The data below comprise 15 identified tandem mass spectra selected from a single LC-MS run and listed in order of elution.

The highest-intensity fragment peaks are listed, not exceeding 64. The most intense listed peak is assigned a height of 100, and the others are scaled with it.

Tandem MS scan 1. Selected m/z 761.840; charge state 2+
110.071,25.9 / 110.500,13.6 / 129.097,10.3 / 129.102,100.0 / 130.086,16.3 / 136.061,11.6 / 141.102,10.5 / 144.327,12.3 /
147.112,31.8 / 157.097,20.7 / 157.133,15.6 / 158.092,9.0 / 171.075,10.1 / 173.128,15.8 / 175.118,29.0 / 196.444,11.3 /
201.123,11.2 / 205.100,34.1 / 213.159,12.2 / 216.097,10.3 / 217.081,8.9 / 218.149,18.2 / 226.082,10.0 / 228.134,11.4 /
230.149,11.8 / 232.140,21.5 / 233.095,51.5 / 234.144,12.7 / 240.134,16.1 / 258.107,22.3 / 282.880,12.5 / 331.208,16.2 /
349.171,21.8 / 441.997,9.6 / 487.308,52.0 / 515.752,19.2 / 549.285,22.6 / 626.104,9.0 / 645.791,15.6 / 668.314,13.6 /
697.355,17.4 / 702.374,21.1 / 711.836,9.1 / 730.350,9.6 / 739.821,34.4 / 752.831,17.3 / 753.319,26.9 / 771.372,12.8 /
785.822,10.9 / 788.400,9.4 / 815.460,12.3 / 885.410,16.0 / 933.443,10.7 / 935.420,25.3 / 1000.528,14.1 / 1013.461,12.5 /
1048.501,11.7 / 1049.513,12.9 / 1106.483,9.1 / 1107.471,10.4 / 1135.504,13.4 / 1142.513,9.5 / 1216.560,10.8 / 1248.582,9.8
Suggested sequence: TMMEQNGEDVRGR
Certainty: 0.99
Backbone bonds with an ion: 6 of 12
Matched peaks: 175.118 is y1, 232.140 is y2, 487.308 is y4, 788.400 is y7, 515.752 is y9^2, 645.791 is y11^2, 233.095 is b2, 158.092 is y1-NH3, 771.372 is y7-NH3, 885.410 is y8-NH3, 1142.513 is y10-NH3, 205.100 is a2, 752.831 is prec-H2O^2, 753.319 is prec-NH3^2

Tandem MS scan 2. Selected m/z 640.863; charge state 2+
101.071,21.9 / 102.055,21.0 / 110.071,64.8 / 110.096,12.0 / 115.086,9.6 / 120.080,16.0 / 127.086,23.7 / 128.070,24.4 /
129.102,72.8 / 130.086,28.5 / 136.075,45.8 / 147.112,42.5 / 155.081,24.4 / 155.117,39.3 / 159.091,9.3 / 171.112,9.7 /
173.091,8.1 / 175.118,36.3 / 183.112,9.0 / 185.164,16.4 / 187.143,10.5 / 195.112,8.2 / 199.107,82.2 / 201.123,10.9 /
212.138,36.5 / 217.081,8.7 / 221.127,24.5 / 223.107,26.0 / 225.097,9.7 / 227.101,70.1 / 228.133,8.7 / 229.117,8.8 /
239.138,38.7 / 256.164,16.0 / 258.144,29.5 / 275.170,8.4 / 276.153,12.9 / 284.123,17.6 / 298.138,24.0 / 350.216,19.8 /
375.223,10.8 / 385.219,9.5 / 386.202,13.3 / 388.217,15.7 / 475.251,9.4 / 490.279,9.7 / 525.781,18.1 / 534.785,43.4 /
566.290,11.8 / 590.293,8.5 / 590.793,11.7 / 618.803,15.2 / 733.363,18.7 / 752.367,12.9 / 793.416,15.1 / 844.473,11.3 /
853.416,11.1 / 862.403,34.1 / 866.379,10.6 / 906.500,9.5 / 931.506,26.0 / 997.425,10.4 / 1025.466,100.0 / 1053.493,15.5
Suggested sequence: VLHSGELGIVEK
Certainty: 0.99
Backbone bonds with an ion: 7 of 11
Matched peaks: 147.112 is y1, 276.153 is y2, 375.223 is y3, 844.473 is y8, 931.506 is y9, 534.785 is y10^2, 350.216 is b3, 793.416 is b8, 906.500 is b9, 129.102 is y1-H2O, 130.086 is y1-NH3, 258.144 is y2-H2O, 525.781 is y10-H2O^2, 185.164 is a2, 102.055 is imm. E, 110.071 is imm. H
Further peaks fit a co-eluting peptide: GPEMDFESPSGK (2+, m/z 640.78): 155.081 is b2, 284.123 is b3, 388.217 is y4, 475.251 is y5, 866.379 is y8, 997.425 is y9

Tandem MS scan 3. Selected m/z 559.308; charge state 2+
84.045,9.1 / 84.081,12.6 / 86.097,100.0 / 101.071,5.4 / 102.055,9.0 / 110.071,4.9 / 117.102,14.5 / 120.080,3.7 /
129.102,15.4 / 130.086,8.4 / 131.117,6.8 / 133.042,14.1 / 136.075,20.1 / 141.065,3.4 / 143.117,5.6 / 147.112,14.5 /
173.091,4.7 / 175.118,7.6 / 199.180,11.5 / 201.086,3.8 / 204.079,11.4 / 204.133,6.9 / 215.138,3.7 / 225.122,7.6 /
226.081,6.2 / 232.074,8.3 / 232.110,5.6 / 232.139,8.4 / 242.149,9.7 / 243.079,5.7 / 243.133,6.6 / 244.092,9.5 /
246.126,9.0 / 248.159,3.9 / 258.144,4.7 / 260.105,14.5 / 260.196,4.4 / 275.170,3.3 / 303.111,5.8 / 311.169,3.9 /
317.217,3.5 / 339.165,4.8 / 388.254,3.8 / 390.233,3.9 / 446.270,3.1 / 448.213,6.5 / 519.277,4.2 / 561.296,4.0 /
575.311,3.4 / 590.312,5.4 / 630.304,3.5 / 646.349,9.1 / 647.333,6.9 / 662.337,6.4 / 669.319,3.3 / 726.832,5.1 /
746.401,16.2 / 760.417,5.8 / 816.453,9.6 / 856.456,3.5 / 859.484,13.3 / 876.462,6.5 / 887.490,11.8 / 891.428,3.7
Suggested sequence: LQTISDALEK
Certainty: 0.90
Backbone bonds with an ion: 3 of 9
Matched peaks: 147.112 is y1, 662.337 is y6, 876.462 is y8, 242.149 is b2, 129.102 is y1-H2O, 130.086 is y1-NH3, 258.144 is y2-H2O, 225.122 is b2-NH3, 84.045 is imm. E-H2O, 84.081 is imm. K-NH3, 86.097 is imm. L/I, 101.071 is imm. Q, 102.055 is imm. E

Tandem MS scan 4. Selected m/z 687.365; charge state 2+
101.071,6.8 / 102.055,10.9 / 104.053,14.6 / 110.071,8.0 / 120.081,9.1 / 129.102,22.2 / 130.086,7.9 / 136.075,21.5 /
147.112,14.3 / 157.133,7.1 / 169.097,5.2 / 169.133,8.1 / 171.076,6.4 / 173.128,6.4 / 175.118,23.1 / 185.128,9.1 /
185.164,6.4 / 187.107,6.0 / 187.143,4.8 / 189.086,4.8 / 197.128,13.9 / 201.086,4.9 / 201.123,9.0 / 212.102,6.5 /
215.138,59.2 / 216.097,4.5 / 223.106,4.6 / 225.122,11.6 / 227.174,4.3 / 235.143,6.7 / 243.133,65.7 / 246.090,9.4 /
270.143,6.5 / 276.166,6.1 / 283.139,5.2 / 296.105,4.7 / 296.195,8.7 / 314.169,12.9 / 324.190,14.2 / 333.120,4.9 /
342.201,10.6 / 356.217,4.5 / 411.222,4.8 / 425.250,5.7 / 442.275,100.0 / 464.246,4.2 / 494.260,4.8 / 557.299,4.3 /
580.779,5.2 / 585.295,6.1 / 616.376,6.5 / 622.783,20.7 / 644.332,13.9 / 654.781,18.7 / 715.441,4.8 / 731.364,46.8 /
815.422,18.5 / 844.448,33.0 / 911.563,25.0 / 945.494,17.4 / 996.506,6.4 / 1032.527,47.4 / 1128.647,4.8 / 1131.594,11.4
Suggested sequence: ELVSTLSSDPAVR
Certainty: 0.99
Backbone bonds with an ion: 9 of 12
Matched peaks: 175.118 is y1, 442.275 is y4, 557.299 is y5, 644.332 is y6, 731.364 is y7, 844.448 is y8, 945.494 is y9, 1032.527 is y10, 1131.594 is y11, 243.133 is b2, 342.201 is b3, 425.250 is y4-NH3, 464.246 is y9-H2O^2, 225.122 is b2-H2O, 324.190 is b3-H2O, 411.222 is b4-H2O, 102.055 is a1, 215.138 is a2, 169.097 is PA internal, 171.076 is ST-H2O internal, 173.128 is LS-CO internal, 187.107 is VS internal, 189.086 is ST internal, 201.123 is LS internal

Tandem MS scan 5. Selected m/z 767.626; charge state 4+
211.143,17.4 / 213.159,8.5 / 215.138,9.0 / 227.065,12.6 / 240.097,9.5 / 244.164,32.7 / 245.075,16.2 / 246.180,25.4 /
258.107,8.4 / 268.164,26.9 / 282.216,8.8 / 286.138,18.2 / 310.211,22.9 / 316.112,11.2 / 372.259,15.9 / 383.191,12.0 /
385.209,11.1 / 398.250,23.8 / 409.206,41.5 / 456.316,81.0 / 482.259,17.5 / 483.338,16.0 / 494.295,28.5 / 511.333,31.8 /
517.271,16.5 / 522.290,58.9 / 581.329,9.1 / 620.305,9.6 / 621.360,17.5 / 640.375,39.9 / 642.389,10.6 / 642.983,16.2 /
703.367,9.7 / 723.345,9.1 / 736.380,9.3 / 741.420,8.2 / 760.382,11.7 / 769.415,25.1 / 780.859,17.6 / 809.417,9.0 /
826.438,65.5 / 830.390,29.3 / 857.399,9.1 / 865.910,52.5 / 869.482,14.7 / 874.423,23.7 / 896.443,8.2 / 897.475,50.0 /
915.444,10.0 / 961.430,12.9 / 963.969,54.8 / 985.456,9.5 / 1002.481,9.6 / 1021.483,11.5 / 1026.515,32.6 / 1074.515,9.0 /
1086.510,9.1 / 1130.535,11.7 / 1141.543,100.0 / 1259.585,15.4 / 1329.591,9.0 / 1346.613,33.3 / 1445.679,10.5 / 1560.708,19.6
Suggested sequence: RLQIEEGAEDPVAVDVSEQQNGSEDKPK
Certainty: 0.99
Backbone bonds with an ion: 21 of 27
Matched peaks: 244.164 is y2, 372.259 is y3, 760.382 is y7, 874.423 is y8, 1002.481 is y9, 1130.535 is y10, 1259.585 is y11, 1346.613 is y12, 1445.679 is y13, 723.345 is y13^2, 1560.708 is y14, 780.859 is y14^2, 830.390 is y15^2, 865.910 is y16^2, 915.444 is y17^2, 963.969 is y18^2, 642.983 is y18^3, 1021.483 is y19^2, 398.250 is b3, 511.333 is b4, 640.375 is b5, 769.415 is b6, 385.209 is b6^2, 826.438 is b7, 897.475 is b8, 1026.515 is b9, 1141.543 is b10, 857.399 is y8-NH3, 985.456 is y9-NH3, 1329.591 is y12-NH3, 809.417 is b7-NH3, 896.443 is b17-NH3^2, 483.338 is a4, 741.420 is a6, 869.482 is a8, 227.065 is ED-H2O internal, 240.097 is EQ-H2O internal, 245.075 is ED internal, 258.107 is EQ internal, 268.164 is PVA internal, 286.138 is AVD internal, 316.112 is EEG internal, 383.191 is DPVA internal, 482.259 is PVAVD internal, 581.329 is PVAVDV internal

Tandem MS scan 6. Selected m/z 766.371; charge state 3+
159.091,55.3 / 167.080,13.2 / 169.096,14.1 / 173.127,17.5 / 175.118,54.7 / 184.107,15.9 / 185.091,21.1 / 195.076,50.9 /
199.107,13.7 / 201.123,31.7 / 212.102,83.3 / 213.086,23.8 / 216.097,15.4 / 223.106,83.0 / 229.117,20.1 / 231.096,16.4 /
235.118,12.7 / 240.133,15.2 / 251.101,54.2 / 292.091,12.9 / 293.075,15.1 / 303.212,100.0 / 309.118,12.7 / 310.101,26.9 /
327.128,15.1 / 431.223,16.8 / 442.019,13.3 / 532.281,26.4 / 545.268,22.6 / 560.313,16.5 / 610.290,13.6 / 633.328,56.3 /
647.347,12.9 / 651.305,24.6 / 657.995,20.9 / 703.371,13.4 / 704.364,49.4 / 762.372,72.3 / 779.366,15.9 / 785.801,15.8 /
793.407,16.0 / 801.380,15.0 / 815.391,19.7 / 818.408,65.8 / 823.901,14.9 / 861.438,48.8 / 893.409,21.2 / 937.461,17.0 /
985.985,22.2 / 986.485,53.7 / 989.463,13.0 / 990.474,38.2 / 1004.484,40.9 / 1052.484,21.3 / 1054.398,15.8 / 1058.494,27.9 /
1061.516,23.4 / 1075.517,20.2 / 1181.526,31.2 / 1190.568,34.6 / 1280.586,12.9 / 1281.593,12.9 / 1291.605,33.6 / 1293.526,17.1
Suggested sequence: NPDPNIQNLTEAEVETGGDKR
Certainty: 0.99
Backbone bonds with an ion: 16 of 20
Matched peaks: 175.118 is y1, 303.212 is y2, 532.281 is y5, 633.328 is y6, 762.372 is y7, 861.438 is y8, 431.223 is y8^2, 990.474 is y9, 1061.516 is y10, 1190.568 is y11, 1291.605 is y12, 823.901 is y15^2, 937.461 is y17^2, 985.985 is y18^2, 212.102 is b2, 327.128 is b3, 651.305 is b6, 779.366 is b7, 893.409 is b8, 815.391 is y15-NH3^2, 195.076 is b2-NH3, 309.118 is b3-H2O, 310.101 is b3-NH3, 989.463 is b9-NH3, 184.107 is a2, 185.091 is PD-CO internal, 201.123 is EV-CO internal, 213.086 is PD internal, 216.097 is TGG internal, 229.117 is EV internal, 231.096 is TE internal

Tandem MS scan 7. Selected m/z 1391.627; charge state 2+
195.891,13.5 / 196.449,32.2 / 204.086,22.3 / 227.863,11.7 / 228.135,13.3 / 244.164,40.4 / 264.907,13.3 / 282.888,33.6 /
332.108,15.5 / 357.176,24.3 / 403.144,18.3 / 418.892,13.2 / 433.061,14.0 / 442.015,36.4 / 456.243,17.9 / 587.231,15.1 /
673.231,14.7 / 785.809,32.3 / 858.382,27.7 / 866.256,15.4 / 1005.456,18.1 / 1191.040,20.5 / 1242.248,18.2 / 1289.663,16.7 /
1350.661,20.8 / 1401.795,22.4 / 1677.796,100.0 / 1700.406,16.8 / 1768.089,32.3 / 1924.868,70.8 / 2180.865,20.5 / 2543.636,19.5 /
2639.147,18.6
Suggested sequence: SEDAPSTAVSC[Carbamidomethyl]PTEESTTMQAATSVPK
Certainty: 0.90
Backbone bonds with an ion: 8 of 26
Matched peaks: 244.164 is y2, 1350.661 is y13, 1677.796 is y16, 1924.868 is y18, 332.108 is b3, 403.144 is b4, 587.231 is b6, 858.382 is b9, 2180.865 is b21, 357.176 is APST internal, 456.243 is PSTAV internal

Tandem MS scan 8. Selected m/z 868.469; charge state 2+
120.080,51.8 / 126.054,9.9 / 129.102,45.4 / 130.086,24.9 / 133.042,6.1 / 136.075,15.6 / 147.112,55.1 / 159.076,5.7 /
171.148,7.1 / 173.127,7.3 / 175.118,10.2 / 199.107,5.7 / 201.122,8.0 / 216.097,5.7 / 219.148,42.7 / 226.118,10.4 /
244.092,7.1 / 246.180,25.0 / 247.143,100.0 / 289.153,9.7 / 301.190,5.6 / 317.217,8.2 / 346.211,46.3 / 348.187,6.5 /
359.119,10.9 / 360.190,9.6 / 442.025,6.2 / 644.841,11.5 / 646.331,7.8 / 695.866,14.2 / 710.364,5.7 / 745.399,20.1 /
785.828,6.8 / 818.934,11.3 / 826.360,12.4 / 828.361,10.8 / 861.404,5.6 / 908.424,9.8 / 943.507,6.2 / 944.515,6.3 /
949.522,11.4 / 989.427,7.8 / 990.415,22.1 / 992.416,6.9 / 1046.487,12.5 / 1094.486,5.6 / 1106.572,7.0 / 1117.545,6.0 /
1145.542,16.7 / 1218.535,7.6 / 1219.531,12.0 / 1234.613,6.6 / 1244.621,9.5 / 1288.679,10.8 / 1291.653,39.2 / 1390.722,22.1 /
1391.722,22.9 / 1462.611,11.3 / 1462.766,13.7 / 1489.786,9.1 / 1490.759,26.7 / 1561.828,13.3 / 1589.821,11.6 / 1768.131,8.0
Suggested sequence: VFVVGQYRPAGNMAVK
Certainty: 0.99
Backbone bonds with an ion: 11 of 15
Matched peaks: 147.112 is y1, 246.180 is y2, 317.217 is y3, 943.507 is y9, 1106.572 is y10, 1291.653 is y12, 646.331 is y12^2, 1390.722 is y13, 695.866 is y13^2, 1489.786 is y14, 745.399 is y14^2, 818.934 is y15^2, 247.143 is b2, 346.211 is b3, 949.522 is b8, 1288.679 is b12, 644.841 is b12^2, 710.364 is b13^2, 1490.759 is b14, 1589.821 is b15, 129.102 is y1-H2O, 130.086 is y1-NH3, 219.148 is a2, 1462.766 is a14, 1561.828 is a15, 226.118 is PAG internal, 120.080 is imm. F, 136.075 is imm. Y, 944.515 is y9 isotope, 1391.722 is y13 isotope

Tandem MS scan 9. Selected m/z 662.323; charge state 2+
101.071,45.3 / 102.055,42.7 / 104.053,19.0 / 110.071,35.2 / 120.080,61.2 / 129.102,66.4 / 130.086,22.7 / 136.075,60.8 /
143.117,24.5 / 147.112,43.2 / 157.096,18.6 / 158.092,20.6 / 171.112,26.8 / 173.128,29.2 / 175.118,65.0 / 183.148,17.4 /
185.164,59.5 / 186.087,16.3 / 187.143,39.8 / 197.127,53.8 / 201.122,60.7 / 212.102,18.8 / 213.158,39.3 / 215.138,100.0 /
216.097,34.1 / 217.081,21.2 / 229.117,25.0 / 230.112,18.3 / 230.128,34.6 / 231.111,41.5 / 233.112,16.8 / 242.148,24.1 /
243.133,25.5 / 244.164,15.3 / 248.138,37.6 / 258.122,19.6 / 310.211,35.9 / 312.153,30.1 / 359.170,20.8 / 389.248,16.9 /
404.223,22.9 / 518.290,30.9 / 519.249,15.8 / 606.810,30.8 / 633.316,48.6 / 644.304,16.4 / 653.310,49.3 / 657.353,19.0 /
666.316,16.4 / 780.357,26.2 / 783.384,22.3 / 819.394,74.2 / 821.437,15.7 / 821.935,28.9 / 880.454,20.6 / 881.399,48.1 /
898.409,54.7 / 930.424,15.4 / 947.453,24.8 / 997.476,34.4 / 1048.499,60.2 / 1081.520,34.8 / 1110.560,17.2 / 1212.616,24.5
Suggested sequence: QFTQWDETLR
Certainty: 0.99
Backbone bonds with an ion: 7 of 9
Matched peaks: 175.118 is y1, 389.248 is y3, 518.290 is y4, 633.316 is y5, 819.394 is y6, 947.453 is y7, 1048.499 is y8, 158.092 is y1-NH3, 930.424 is y7-NH3, 258.122 is b2-H2O, 359.170 is b3-H2O, 101.071 is a1, 248.138 is a2, 653.310 is prec-H2O^2, 102.055 is imm. E, 120.080 is imm. F
Further peaks fit a co-eluting peptide: LTLVDTGSDIYK (2+, m/z 662.85): 147.112 is y1, 215.138 is b2, 783.384 is y7, 898.409 is y8, 997.476 is y9, 1110.560 is y10

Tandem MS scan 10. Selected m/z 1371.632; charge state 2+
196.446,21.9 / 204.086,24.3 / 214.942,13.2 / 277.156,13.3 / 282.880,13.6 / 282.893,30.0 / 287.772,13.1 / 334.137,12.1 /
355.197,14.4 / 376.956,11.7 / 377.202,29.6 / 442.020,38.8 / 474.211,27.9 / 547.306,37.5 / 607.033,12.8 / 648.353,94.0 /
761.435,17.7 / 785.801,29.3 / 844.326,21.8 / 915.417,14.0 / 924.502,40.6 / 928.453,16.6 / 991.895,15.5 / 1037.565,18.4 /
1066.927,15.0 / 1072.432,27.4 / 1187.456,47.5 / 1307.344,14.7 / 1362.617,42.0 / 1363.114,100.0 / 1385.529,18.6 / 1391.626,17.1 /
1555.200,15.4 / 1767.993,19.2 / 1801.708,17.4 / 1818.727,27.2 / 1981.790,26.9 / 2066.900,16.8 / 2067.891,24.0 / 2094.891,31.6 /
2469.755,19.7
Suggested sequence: EMGRPEEQDDSENSTIYITGLTEK
Certainty: 0.90
Backbone bonds with an ion: 8 of 23
Matched peaks: 377.202 is y3, 547.306 is y5, 648.353 is y6, 761.435 is y7, 924.502 is y8, 474.211 is b4, 1072.432 is b9, 1187.456 is b10, 1818.727 is b16, 1981.790 is b17, 2094.891 is b18, 1385.529 is b12-H2O, 844.326 is b15-H2O^2, 1801.708 is b16-NH3, 1362.617 is prec-H2O^2, 1363.114 is prec-NH3^2, 277.156 is IY internal

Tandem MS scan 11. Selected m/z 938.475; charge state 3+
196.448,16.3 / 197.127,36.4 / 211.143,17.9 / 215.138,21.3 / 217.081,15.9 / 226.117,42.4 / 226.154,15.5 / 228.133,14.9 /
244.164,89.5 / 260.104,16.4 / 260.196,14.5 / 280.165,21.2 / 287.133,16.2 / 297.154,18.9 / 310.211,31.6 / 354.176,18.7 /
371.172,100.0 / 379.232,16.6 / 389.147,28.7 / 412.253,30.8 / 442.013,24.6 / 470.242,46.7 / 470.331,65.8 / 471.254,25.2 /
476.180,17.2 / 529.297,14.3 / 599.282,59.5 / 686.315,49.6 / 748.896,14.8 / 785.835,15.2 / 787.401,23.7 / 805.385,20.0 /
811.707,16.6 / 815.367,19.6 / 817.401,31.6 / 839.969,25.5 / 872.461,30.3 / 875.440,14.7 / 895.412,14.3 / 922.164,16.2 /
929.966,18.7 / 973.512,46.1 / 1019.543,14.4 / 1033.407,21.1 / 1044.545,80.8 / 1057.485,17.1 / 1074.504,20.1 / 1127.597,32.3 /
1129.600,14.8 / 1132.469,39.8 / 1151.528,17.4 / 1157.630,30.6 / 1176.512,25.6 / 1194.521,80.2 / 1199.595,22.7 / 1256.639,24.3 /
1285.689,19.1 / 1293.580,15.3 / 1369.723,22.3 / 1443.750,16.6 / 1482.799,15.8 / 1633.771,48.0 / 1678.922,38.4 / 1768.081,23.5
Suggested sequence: LSTNLDTQSNPQAGTGAIATC[Carbamidomethyl]NQPLLK
Certainty: 0.90
Backbone bonds with an ion: 11 of 26
Matched peaks: 260.196 is y2, 470.331 is y4, 872.461 is y7, 973.512 is y8, 1044.545 is y9, 1157.630 is y10, 1285.689 is y12, 1443.750 is y14, 1199.595 is y23^2, 529.297 is b5, 1074.504 is b10, 748.896 is y15-H2O^2, 1057.485 is b10-NH3, 287.133 is AGTG internal, 297.154 is PQA internal, 354.176 is PQAG internal

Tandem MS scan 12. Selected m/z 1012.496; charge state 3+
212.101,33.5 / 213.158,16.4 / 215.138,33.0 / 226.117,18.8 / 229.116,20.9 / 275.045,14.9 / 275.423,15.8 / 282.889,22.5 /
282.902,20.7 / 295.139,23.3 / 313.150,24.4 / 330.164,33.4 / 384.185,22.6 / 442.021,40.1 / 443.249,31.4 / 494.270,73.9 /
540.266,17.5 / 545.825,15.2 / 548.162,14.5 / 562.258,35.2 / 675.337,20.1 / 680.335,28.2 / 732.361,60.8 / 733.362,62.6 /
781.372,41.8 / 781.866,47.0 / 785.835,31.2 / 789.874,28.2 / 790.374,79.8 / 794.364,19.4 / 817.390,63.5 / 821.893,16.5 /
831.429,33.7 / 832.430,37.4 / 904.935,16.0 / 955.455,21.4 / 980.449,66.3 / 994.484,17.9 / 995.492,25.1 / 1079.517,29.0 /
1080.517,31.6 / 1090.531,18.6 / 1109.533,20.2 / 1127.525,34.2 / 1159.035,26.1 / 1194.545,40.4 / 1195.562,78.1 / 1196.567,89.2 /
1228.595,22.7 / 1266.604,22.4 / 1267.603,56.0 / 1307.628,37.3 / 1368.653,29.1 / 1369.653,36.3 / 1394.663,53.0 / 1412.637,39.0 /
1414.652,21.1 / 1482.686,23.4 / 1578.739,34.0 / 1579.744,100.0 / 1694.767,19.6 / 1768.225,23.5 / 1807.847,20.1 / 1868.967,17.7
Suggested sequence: VITNYQSAHDVDANLSIDVYHADYGVR
Certainty: 0.90
Backbone bonds with an ion: 12 of 26
Matched peaks: 494.270 is y4, 680.335 is y6, 817.390 is y7, 980.449 is y8, 1079.517 is y9, 540.266 is y9^2, 1194.545 is y10, 1307.628 is y11, 1394.663 is y12, 1807.847 is y16, 1159.035 is y21^2, 213.158 is b2, 1228.595 is b11, 1414.652 is b13, 1080.517 is y9 isotope

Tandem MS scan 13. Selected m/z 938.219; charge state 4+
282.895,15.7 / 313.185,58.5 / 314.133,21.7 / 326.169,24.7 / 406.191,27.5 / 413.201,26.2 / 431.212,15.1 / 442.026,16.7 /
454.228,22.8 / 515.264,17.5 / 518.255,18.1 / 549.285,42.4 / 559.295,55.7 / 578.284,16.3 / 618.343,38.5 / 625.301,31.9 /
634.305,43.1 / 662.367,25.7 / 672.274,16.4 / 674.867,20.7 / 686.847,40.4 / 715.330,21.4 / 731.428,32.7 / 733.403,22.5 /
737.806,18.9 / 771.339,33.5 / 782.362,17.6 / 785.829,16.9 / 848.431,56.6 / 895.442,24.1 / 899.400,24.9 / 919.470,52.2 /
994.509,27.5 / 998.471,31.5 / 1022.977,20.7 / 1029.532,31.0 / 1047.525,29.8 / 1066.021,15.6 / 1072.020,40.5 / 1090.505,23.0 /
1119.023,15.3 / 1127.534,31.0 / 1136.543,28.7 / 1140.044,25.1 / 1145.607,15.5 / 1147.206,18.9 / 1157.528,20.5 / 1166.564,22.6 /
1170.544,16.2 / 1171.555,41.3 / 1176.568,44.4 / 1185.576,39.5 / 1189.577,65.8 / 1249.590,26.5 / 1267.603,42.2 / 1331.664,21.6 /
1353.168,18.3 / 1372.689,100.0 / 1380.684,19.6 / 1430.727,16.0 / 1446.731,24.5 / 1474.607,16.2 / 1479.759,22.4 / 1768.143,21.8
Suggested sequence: VVTQC[Carbamidomethyl]GHLVGDTIVQGSATSHMVPVEQADALSESVK
Certainty: 0.90
Backbone bonds with an ion: 17 of 35
Matched peaks: 549.285 is y5, 662.367 is y6, 733.403 is y7, 848.431 is y8, 919.470 is y9, 1047.525 is y10, 1176.568 is y11, 1372.689 is y13, 686.847 is y13^2, 1072.020 is y21^2, 1185.576 is y23^2, 782.362 is b7, 895.442 is b8, 994.509 is b9, 1166.564 is b11, 1267.603 is b12, 634.305 is b12^2, 1380.684 is b13, 1479.759 is b14, 1140.044 is b22^2, 1189.577 is b23^2, 515.264 is y10-H2O^2, 1127.534 is y22-NH3^2, 1249.590 is b12-H2O, 625.301 is b12-H2O^2, 326.169 is PVE internal, 454.228 is PVEQ internal

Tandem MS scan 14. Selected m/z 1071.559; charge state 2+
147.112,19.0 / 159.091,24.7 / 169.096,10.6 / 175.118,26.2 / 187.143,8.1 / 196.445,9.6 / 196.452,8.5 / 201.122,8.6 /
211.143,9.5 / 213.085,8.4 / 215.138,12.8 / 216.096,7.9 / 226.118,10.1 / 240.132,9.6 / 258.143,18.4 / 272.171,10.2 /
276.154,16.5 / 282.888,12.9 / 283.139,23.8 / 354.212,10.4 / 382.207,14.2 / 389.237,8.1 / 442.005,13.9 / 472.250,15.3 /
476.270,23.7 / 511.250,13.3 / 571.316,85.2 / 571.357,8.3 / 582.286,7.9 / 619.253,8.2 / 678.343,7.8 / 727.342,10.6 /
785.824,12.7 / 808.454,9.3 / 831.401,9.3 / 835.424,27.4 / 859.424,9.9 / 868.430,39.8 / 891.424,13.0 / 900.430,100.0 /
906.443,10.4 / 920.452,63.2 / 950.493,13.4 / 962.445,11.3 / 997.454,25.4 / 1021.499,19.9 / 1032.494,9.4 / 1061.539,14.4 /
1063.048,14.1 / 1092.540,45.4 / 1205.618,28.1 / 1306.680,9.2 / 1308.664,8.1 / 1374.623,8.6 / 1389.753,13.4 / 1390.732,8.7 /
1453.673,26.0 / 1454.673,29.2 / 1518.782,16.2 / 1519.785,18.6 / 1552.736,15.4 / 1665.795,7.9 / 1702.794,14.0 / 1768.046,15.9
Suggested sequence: ELPANVEALLATPHDPLADR
Certainty: 0.90
Backbone bonds with an ion: 8 of 19
Matched peaks: 175.118 is y1, 571.316 is y5, 920.452 is y8, 1021.499 is y9, 1092.540 is y10, 1205.618 is y11, 1518.782 is y14, 950.493 is y18^2, 215.138 is a2, 1063.048 is prec-NH3^2, 283.139 is PAN internal, 382.207 is PANV internal, 511.250 is PANVE internal, 582.286 is PANVEA internal, 1519.785 is y14 isotope

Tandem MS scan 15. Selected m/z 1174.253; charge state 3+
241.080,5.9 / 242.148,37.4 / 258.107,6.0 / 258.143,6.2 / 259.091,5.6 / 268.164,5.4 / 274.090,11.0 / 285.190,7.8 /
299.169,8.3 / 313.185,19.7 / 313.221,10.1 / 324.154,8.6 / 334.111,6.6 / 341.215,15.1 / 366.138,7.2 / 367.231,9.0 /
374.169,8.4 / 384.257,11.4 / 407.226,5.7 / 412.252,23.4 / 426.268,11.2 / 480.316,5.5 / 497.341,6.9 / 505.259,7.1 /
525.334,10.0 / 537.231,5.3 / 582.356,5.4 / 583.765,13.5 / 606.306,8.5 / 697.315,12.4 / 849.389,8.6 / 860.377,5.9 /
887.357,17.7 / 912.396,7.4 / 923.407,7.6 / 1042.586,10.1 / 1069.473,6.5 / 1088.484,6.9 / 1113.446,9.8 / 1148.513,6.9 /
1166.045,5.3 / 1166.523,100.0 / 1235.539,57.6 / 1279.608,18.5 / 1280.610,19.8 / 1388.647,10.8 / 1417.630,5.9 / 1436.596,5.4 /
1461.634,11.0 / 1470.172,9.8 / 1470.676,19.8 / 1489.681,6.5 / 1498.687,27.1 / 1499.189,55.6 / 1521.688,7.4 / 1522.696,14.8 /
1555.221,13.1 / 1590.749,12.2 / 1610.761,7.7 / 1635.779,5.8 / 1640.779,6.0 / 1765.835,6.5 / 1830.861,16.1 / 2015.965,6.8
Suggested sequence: GALVALGYTDGLEQRPDEIGWLPGYNETTQEK
Certainty: 0.90
Backbone bonds with an ion: 15 of 31
Matched peaks: 505.259 is y4, 606.306 is y5, 849.389 is y7, 1069.473 is y9, 1166.523 is y10, 583.765 is y10^2, 1279.608 is y11, 1522.696 is y13, 1635.779 is y14, 1280.610 is y22^2, 1388.647 is y24^2, 1470.172 is y25^2, 1498.687 is y26^2, 1555.221 is y27^2, 1590.749 is y28^2, 242.148 is b3, 341.215 is b4, 412.252 is b5, 525.334 is b6, 582.356 is b7, 258.143 is y2-H2O, 1148.513 is y10-H2O, 1489.681 is y26-H2O^2, 313.221 is a4, 384.257 is a5, 497.341 is a6, 258.107 is EQ internal, 268.164 is LPG internal, 1470.676 is y25^2 isotope, 1499.189 is y26^2 isotope
Further peaks fit a co-eluting peptide: IEEEEQEPEPPEPFEYIDE (2+, m/z 1174.50): 887.357 is b7, 912.396 is y7, 1113.446 is b9, 1235.539 is y10, 1436.596 is b12, 1461.634 is y12

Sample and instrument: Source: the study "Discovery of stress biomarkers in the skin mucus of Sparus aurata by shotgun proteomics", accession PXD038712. Organism: Sparus aurata. Experimental condition: material: skin mucus; treatment: hypoxia. Digestion of the proteins employed trypsin. Instrument: Q Exactive.